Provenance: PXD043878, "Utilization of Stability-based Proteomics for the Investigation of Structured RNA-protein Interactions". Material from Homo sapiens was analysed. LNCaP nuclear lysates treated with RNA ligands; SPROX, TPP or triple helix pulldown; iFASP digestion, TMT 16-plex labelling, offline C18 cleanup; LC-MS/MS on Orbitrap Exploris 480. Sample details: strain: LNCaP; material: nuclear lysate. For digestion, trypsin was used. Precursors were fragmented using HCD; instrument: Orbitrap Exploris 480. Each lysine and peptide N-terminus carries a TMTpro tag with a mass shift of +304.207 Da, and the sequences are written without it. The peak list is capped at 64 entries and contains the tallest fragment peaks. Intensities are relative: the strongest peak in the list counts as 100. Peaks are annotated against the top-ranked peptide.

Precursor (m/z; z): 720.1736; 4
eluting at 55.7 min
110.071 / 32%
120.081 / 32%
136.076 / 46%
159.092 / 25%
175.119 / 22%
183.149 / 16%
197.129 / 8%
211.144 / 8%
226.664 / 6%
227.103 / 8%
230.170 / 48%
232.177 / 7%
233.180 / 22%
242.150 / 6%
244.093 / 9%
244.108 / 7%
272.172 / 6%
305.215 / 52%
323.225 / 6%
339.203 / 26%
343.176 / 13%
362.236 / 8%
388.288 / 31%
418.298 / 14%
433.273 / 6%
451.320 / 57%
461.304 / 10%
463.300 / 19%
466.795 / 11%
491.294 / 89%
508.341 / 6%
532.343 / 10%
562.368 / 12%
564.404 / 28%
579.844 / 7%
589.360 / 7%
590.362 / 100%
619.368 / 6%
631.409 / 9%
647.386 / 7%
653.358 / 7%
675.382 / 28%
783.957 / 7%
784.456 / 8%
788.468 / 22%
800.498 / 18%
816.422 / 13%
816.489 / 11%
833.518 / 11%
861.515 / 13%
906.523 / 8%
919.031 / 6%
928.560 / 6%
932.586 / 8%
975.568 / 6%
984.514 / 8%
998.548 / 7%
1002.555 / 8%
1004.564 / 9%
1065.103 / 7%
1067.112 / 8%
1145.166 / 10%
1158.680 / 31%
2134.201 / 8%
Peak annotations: 451.32 y1 +K | 833.52 y4 +PRE | 932.59 y5 +V | 466.80 y5(2+) | 1158.68 y7 +PE | 579.84 y7(2+) | 861.52 y9(2+) +MK | 919.03 y10(2+) +D | 975.57 y11(2+) +I | 491.29 b1 +W | 590.36 b2 +V | 800.50 b4 +PL | 928.56 b5 +Q | 816.49 y4-NH3 | 463.30 a1 | 562.37 a2 | 339.20 internal PLQ | 159.09 imm. W | 305.22 tag ion
Likeliest peptide: WVPLQIDMKPEVPREK
Confidence: 99%
Monoisotopic mass: 2876.6768 Da | Precursor error: -4.0 ppm | Matched intensity: 46% | Protein: La-related protein 1 (LARP1, Q6PKG0) | Residues: 252-267 | Protein's organism: Homo sapiens | Order not fixed by the main ion series: P3-L4, M8-K9, P10-E11, P13-E15